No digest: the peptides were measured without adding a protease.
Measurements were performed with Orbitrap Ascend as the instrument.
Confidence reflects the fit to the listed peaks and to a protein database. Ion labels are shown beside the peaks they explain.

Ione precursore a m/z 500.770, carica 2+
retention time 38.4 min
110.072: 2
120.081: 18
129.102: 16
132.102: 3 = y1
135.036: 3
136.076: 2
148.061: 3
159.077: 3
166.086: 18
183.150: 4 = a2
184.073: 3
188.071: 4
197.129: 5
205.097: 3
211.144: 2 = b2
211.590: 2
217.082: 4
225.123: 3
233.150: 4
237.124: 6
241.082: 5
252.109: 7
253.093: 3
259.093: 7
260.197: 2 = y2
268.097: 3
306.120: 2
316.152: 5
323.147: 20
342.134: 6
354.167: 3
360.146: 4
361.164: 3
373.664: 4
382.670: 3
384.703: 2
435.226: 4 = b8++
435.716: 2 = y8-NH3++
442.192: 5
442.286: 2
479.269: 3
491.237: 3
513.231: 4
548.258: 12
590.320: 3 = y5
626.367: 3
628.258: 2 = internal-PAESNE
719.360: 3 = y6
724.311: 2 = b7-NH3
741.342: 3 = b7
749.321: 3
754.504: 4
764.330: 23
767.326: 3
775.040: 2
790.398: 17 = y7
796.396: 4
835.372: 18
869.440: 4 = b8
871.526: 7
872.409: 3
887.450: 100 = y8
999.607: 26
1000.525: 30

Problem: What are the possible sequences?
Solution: LPAESNEKI
Match confidence: 99%
Likely interfering peptide: NHAPGATDAF (2+), giving 166.086 y1, 237.124 y2, 252.109 b2, 323.147 b3, 548.258 b6, 764.330 b8, 835.372 b9